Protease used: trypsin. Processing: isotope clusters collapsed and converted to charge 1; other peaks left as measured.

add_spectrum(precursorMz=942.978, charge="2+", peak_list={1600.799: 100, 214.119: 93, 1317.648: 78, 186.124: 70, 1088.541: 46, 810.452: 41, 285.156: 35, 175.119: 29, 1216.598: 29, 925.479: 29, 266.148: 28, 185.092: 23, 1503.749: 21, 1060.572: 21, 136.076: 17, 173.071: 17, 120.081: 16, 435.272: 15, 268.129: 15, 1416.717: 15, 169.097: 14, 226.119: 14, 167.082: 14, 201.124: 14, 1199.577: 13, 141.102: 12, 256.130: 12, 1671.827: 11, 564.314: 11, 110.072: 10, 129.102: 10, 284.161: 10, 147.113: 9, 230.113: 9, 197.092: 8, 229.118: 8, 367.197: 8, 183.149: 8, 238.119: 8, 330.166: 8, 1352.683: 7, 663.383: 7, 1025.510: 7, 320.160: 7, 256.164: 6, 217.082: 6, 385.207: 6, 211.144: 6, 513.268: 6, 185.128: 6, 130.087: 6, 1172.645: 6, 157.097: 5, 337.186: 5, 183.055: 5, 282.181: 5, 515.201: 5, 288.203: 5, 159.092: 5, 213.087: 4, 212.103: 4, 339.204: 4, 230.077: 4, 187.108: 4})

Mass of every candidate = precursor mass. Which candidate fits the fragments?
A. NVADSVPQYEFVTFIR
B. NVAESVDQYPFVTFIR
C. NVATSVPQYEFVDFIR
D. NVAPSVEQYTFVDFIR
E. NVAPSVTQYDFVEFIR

E, which is NVAPSVTQYDFVEFIR.

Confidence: very strong
Fragment annotation: 120.081 -> immonium F, 136.076 -> immonium Y, 141.102 -> int. AP-28, 157.097 -> int. PS-28, 167.082 -> int. PS-18, 169.097 -> int. AP, 175.119 -> y1, 185.092 -> int. PS, 186.124 -> a2, 187.108 -> int. SV, 197.092 -> b2-17, 201.124 -> int. VT, 212.103 -> int. TQ-18, 214.119 -> b2, 229.118 -> int. VE, 230.113 -> int. TQ, 238.119 -> int. APS-18, 256.130 -> int. APS, 266.148 -> int. PSV-18, 268.129 -> b3-17, 284.161 -> int. PSV, 285.156 -> b3, 288.203 -> y2, 385.207 -> int. PSVT, 435.272 -> y3, 513.268 -> int. PSVTQ, 564.314 -> y4, 663.383 -> y5, 810.452 -> y6, 925.479 -> y7, 1088.541 -> y8, 1199.577 -> y9-17, 1216.598 -> y9, 1317.648 -> y10, 1416.717 -> y11, 1503.749 -> y12, 1600.799 -> y13, 1671.827 -> y14